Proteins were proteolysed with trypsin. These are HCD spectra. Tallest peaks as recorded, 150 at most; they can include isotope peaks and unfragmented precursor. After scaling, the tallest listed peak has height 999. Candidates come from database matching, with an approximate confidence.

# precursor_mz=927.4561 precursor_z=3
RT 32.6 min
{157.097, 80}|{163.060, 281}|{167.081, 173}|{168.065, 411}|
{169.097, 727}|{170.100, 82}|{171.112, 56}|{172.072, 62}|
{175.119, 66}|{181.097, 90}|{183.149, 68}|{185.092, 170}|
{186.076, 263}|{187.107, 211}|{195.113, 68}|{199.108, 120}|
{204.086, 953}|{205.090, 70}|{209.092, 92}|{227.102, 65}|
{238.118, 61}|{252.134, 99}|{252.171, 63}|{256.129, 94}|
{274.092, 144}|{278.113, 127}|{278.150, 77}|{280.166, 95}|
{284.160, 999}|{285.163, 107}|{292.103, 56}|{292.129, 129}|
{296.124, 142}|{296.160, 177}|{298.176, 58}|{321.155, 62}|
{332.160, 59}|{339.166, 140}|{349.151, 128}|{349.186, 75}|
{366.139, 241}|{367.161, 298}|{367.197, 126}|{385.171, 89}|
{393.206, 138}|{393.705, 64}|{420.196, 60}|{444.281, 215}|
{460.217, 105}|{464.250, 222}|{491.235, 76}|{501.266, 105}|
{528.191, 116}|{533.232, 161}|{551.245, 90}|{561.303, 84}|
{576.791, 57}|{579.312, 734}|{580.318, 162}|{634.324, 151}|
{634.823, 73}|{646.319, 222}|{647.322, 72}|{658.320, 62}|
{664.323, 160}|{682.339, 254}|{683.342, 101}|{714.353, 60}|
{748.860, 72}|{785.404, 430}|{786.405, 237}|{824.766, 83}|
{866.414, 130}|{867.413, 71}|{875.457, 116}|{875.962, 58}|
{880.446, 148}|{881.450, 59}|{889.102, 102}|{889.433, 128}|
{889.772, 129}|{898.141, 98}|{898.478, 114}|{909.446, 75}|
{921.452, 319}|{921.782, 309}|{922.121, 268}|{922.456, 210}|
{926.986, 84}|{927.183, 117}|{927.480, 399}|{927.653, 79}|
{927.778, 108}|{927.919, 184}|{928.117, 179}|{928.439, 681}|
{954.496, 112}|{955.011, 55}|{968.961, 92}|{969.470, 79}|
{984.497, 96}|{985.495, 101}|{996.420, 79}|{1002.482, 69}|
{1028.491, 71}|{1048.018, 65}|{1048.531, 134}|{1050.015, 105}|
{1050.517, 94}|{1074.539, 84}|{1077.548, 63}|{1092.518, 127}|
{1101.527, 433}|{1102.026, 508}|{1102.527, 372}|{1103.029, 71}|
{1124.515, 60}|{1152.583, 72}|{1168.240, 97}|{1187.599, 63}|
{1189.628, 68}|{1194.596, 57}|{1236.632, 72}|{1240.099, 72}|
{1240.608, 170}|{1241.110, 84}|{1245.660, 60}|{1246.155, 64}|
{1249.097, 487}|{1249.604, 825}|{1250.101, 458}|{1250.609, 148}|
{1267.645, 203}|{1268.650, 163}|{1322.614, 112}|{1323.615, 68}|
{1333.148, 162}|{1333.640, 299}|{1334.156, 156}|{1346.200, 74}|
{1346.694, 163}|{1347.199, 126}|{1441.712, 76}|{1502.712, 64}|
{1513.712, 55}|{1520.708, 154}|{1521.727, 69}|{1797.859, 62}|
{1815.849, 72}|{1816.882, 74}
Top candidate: EPSAPSIPTPAYQSSPAGGHAPTPPTPAP
Confidence in the match: probable
PTMs: none
Formula: C124H186N32O41
Theoretical neutral mass: 2779.3453 Da
Precursor error: +0.4 ppm
Explained intensity: 53%
Bonds covered: 12 of 28
Observed mass: 2779.346 Da
Peak labels: 284.16: y3 | 1249.60: b26²⁺ M+1 | 579.31: y6 | 169.10: y2-H2O | 1102.03: b23²⁺ M+1 | 1249.10: b26²⁺ | 1250.10: b26²⁺ M+2 | 1101.53: b23²⁺ | 1102.53: b23²⁺ M+2 | 921.45: precursor-H2O³⁺ | 921.78: precursor-H2O³⁺ M+1 | 1333.64: b28²⁺ M+1 | 367.16: b4-H2O | 922.12: precursor-H2O³⁺ M+2 | 682.34: b7 | 464.25: y5-H2O | 187.11: y2 | 922.46: precursor-H2O³⁺ M+3 | 1267.65: y14 | 296.16: internal PTP | 1240.61: b26-H2O²⁺ M+1 | 1268.65: y14 M+1 | 580.32: y6 M+1 | 1333.15: b28²⁺ | 664.32: b7-H2O | 634.32: y14²⁺ | 880.45: b9 | 1250.61: b26²⁺ M+3 | 296.12: b3-H2O | 1048.53: b11 | 1092.52: b23-H2O²⁺ | 367.20: y4-H2O | 199.11: a2 | 1322.61: b13-NH3 | 285.16: y3 M+1 | 1050.02: y22²⁺ | 460.22: internal PAYQ | 683.34: b7 M+1 | 280.17: internal PSI-H2O | 256.13: internal PSA | 1050.52: y22²⁺ M+1 | 209.09: b2-H2O | 551.25: b6-H2O | 385.17: b4 | 1241.11: b26-H2O²⁺ M+2 | 561.30: y6-H2O | 170.10: y2-H2O M+1 | 278.15: internal PTP-H2O | 491.24: internal PAGGHA | 1441.71: y16 | 634.82: y14²⁺ M+1 | 1240.10: b26-H2O²⁺ | 1152.58: y13-H2O | 1103.03: b23²⁺ M+3 | 1002.48: b21²⁺ | 1323.62: b13-NH3 M+1 | 227.10: b2 | 658.32: internal PTPAYQ | 238.12: internal PSA-H2O | 420.20: internal PAGGH | 881.45: b9 M+1 | 332.16: internal PAY | 298.18: internal PSI | 576.79: y13-H2O²⁺ | 1513.71: b15